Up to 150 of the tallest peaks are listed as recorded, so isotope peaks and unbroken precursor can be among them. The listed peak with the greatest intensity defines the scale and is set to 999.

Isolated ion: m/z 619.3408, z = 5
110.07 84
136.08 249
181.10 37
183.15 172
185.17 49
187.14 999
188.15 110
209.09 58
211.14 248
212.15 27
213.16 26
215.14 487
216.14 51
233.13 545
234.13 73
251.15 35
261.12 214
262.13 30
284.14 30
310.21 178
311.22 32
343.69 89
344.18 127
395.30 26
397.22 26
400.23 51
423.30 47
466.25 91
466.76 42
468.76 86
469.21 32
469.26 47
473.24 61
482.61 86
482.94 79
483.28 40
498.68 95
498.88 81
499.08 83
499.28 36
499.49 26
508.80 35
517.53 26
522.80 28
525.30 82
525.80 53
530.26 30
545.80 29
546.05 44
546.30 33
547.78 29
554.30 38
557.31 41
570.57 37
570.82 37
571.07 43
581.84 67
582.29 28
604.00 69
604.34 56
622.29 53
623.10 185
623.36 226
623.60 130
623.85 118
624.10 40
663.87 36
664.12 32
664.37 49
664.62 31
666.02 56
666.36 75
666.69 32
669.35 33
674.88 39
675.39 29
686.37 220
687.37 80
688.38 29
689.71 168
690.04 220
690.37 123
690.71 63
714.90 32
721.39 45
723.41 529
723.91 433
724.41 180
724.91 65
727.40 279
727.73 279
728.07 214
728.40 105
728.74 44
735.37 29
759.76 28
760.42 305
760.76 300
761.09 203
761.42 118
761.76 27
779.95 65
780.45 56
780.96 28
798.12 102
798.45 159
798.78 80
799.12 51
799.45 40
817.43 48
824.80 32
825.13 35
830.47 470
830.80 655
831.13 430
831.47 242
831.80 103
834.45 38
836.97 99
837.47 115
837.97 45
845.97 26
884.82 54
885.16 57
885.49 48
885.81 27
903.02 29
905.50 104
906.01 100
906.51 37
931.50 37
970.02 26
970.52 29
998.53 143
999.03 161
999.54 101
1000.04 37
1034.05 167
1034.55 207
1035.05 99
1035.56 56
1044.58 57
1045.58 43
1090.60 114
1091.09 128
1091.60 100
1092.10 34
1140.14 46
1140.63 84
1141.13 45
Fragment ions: imm. H = 110.07; imm. Y = 136.08; int. PL-CO = 183.15; a2 = 187.14; a2 isotope = 188.15; int. PL = 211.14; int. PL isotope = 212.15; b2 = 215.14; b2 isotope = 216.14; int. PY-CO = 233.13; int. PY-CO isotope = 234.13; int. LH = 251.15; int. PY = 261.12; int. PY isotope = 262.13; int. PW = 284.14; int. PLV = 310.21; int. PLV isotope = 311.22; y7 2+ = 343.69; b3 = 344.18; int. IPW = 397.22; y8 2+ = 400.23; y9 2+ = 468.76; y9 2+ isotope = 469.26; y13 3+ = 482.61; y13 3+ isotope = 482.94; y13 3+ 2nd isotope = 483.28; y10 2+ = 525.30; y10 2+ isotope = 525.80; y11 2+ = 581.84; y16 3+ = 604.00; y16 3+ isotope = 604.34; y18 3+ = 666.02; y12-NH3 2+ = 666.36; y7-NH3 = 669.35; y12 2+ = 674.88; y12 2+ isotope = 675.39; y7 = 686.37; y7 isotope = 687.37; y7 2nd isotope = 688.38; y19 3+ = 689.71; y19 3+ isotope = 690.04; y19 3+ 2nd isotope = 690.37; y19 3+ 3rd isotope = 690.71; y13-NH3 2+ = 714.90; y13 2+ = 723.41; y13 2+ isotope = 723.91; y13 2+ 2nd isotope = 724.41; y13 2+ 3rd isotope = 724.91; y20 3+ = 727.40; y20 3+ isotope = 727.73; y20 3+ 2nd isotope = 728.07; y20 3+ 3rd isotope = 728.40; y21 3+ = 760.42; y21 3+ isotope = 760.76; y21 3+ 2nd isotope = 761.09; y21 3+ 3rd isotope = 761.42; y14 2+ = 779.95; y14 2+ isotope = 780.45; y14 2+ 2nd isotope = 780.96; y22 3+ = 798.12; y22 3+ isotope = 798.45; y22 3+ 2nd isotope = 798.78; y22 3+ 3rd isotope = 799.12; y23 3+ = 830.47; y23 3+ isotope = 830.80; y23 3+ 2nd isotope = 831.13; y23 3+ 3rd isotope = 831.47; y15 2+ = 836.97; y15 2+ isotope = 837.47; y15 2+ 2nd isotope = 837.97; y24 3+ = 884.82; y24 3+ isotope = 885.16; y24 3+ 2nd isotope = 885.49; y16 2+ = 905.50; y16 2+ isotope = 906.01; y16 2+ 2nd isotope = 906.51; y17 2+ = 970.02; y17 2+ isotope = 970.52; y18 2+ = 998.53; y18 2+ isotope = 999.03; y18 2+ 2nd isotope = 999.54; y18 2+ 3rd isotope = 1000.04; y19 2+ = 1034.05; y19 2+ isotope = 1034.55; y19 2+ 2nd isotope = 1035.05; y19 2+ 3rd isotope = 1035.56; y20 2+ = 1090.60; y20 2+ isotope = 1091.09; y20 2+ 2nd isotope = 1091.60; y20 2+ 3rd isotope = 1092.10; y21 2+ = 1140.14; y21 2+ isotope = 1140.63; y21 2+ 2nd isotope = 1141.13
Candidates:
1) TLEPYPLVIAGEHNIPWLLHLPGSGR[+0.9840]LV - 95%
Calculated monoisotopic mass: 3091.6859 Da | Precursor error: -5.9 ppm | Matched intensity: 82% | Bonds covered: 20 of 27 | Source protein: Gamma-glutamylaminecyclotransferase (GGACT, Q9BVM4) | Protein positions: 36-63 | Taxon: Homo sapiens | Precursor neutral mass: 3091.668 Da | Order taken from the database: T1-L2, P22-V28

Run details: The sample analysed here came from Homo sapiens. Precursors were fragmented using HCD.